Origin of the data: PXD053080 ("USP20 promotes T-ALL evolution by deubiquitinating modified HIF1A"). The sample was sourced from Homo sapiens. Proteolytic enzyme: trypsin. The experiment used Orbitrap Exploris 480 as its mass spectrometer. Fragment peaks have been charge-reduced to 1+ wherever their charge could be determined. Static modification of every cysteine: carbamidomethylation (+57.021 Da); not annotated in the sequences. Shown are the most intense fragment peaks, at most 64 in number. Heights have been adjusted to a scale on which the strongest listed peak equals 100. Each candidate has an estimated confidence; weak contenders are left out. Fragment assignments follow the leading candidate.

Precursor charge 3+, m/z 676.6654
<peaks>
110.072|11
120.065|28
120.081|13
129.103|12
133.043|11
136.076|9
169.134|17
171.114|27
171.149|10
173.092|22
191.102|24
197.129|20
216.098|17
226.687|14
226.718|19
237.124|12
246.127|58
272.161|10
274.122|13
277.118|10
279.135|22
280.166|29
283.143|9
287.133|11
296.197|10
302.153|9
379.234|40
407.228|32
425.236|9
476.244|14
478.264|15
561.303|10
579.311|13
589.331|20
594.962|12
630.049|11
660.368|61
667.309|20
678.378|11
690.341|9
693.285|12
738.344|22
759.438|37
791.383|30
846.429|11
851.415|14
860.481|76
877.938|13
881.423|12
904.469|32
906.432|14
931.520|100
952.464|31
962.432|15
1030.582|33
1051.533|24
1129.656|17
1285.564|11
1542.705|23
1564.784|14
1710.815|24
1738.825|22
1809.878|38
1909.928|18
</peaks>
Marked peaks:
120.065: y1 +T
191.102: y2 +A
877.938: y15^2+
274.122: b2 +CL
1285.564: b10
1542.705: b12 +KE
1738.825: b14 +PV
173.092: y2-18
272.161: y3-18
133.043: a1
246.127: a2
1710.815: a14
110.072: Imm-H
Sequences that fit:
  CLM(ox)DQLHEELKEPVVAT, probability 0.65
  something else, probability 0.35
Precursor neutral mass: 2026.974 Da